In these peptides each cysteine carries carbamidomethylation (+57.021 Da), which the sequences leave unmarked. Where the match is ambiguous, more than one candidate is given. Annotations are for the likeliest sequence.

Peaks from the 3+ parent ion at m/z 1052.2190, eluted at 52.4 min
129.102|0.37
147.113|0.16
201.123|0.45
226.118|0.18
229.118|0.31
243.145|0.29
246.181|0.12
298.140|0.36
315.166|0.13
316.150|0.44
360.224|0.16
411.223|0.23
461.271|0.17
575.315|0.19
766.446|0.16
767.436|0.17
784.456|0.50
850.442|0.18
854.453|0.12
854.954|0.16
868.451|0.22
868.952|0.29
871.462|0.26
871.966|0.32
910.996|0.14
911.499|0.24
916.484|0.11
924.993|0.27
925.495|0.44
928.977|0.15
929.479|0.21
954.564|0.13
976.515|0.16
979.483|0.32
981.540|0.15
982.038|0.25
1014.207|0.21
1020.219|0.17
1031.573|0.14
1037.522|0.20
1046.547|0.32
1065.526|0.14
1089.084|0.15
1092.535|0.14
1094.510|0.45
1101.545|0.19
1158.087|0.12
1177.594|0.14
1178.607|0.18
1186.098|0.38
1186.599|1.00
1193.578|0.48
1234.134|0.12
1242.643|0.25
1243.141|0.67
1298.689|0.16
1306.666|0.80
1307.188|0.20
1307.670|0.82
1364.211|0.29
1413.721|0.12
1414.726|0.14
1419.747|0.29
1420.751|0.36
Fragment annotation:
  147.113 y1 +K
  246.181 y2 +V
  360.224 y3 +N
  461.271 y4 +T
  575.315 y5 +N
  850.442 y7 +FQ
  979.483 y8 +E
  1094.510 y9 +D
  1193.578 y10 +V
  1306.666 y11 +I
  1419.747 y12 +I
  871.462 y15^2 +KGH
  928.977 y16^2 +D
  1186.098 y21^2
  1242.643 y22^2 +L
  229.118 b2 +DL
  316.150 b3 +S
  784.456 b7
  954.564 b9 +GI
  1298.689 b12 +QTD
  1413.721 b13 +D
  868.451 b16^2 +KGH
  924.993 b17^2 +I
  981.540 b18^2 +I
  129.102 y1-H2O
  1092.535 y19-NH3^2
  1177.594 y21-NH3^2
  1234.134 y22-NH3^2
  298.140 b3-H2O
  411.223 b4-H2O
  766.446 b7-H2O
  767.436 b7-NH3
  916.484 b17-NH3^2
  201.123 a2
  1046.547 precursor-NH3^3
  243.145 NK internal
  315.166 SLN internal
  868.952 b16^2 M+1
  871.966 y15^2 M+1
  925.495 b17^2 M+1
  929.479 y16^2 M+1
  982.038 b18^2 M+1
  1186.599 y21^2 M+1
  1243.141 y22^2 M+1
  1307.670 y11 M+1
  1414.726 b13 M+1
  1420.751 y12 M+1
Best match: DLSLNKLGIQTDDKGHIIVDEFQNTNVK (99%)
Error: +1.4 ppm | Cleavages seen: 18 of 27 | Protein: Glutathione reductase, mitochondrial (GSR, P00390) | Organism: Homo sapiens | Order not fixed by the main ion series: D1-L2, L4-K6, G8-I9, Q10-D12, K14-H16, F22-Q23

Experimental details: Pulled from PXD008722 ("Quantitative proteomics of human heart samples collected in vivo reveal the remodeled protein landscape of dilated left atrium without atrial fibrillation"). Source species: Homo sapiens. Sample conditions: material: right atrium biopsy; clinical group: mitral valve regurgitation; fraction: 10. Enzyme: trypsin. Fragment spectra were generated by HCD and measured on Q Exactive.